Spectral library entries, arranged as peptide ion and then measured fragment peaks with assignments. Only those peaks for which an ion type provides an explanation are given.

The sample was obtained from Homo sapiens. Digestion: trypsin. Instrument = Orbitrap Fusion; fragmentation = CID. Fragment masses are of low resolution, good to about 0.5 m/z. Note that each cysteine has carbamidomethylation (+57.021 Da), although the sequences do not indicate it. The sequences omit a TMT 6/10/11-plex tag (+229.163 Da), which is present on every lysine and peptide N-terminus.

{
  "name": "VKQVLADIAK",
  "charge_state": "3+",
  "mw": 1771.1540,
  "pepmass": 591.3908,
  "productMz": [301.3, 329.2, 376.2, 377.3, 408.0, 447.3, 448.4, 457.4, 513.9, 549.6, 560.4, 585.5, 607.2, 663.5, 675.5, 698.9, 722.7, 859.6],
  "h": [9, 19, 36, 8, 18, 20, 6, 45, 48, 34, 28, 13, 100, 22, 16, 14, 10, 14],
  "ann": ["a1", "b1", "y1", "y1 13C", "b3++", "y2", "y2 13C", "b4++", "b5++", "b6++", "y3", "precursor-H2O+++", "b7++", "b8++", "y4", "b9++", "y9++", "y6"]
}
How sure: almost certain

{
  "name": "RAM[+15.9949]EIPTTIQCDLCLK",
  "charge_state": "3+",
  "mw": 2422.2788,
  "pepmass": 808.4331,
  "productMz": [376.4, 489.4, 630.2, 649.3, 650.5, 762.3, 763.5, 764.8, 789.5, 831.5, 877.4, 888.4, 968.3],
  "h": [64, 51, 55, 100, 41, 74, 46, 63, 77, 66, 54, 89, 64],
  "ann": ["y1", "y2", "b9++", "y3", "y3 13C", "y4", "y4 13C", "b11-H2O++", "y11++", "b12++", "y5", "b13++", "b14++"]
}
How sure: almost certain

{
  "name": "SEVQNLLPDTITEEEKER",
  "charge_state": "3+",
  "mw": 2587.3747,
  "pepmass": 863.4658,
  "productMz": [396.0, 446.4, 460.5, 517.2, 545.4, 632.1, 673.3, 674.4, 682.7, 779.4, 787.3, 788.6, 790.3, 845.1, 900.4, 919.4, 958.7, 1072.5, 1136.7, 1207.5, 1575.9, 1576.9],
  "h": [8, 17, 10, 6, 21, 8, 25, 8, 92, 8, 34, 100, 8, 30, 46, 7, 13, 20, 7, 37, 39, 32],
  "ann": ["y4++", "b2", "y5++", "a3", "b3", "y8++", "b4", "b4 13C", "y9++", "y11-H2O++", "b5", "y11++", "y4", "y12++", "b6 or b14++", "y5", "y14++", "y16++", "y17++", "b17++", "y11", "y11 13C"]
}
How sure: almost certain

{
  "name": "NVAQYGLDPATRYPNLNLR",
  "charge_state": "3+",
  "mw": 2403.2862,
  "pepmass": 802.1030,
  "productMz": [726.5, 862.7, 981.8, 1059.4, 1115.9],
  "h": [58, 57, 63, 54, 100],
  "ann": ["y6", "b6", "y17++", "b17++", "b18++"]
}
How sure: almost certain

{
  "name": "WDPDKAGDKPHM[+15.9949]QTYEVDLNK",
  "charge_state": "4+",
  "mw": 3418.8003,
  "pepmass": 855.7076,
  "productMz": [376.3, 531.3, 532.3, 603.4, 604.4, 672.6, 718.4, 719.4, 743.3, 817.3, 825.8, 893.4, 940.1, 964.2, 1039.0],
  "h": [11, 45, 15, 21, 10, 44, 14, 8, 19, 25, 20, 49, 37, 100, 14],
  "ann": ["y1", "b2", "b2 13C", "y3", "y3 13C", "b8++", "y4", "y4 13C", "b4 or y10++", "y5", "b15+++", "y17+++", "b18+++", "y19+++", "y13++"]
}
How sure: almost certain

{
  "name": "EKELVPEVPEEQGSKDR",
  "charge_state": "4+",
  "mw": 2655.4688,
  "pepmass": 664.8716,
  "productMz": [423.5, 480.0, 525.0, 529.6, 578.1, 637.9, 642.4, 687.5, 692.1, 791.4, 800.6, 827.5, 849.9],
  "h": [39, 45, 24, 77, 77, 38, 40, 23, 23, 9, 100, 28, 10],
  "ann": ["b3++", "b4++", "y7++", "b5++", "b6++", "y9++", "b7++", "y10++", "b8++", "y5", "y12++", "b3-H2O", "y13++"]
}
How sure: almost certain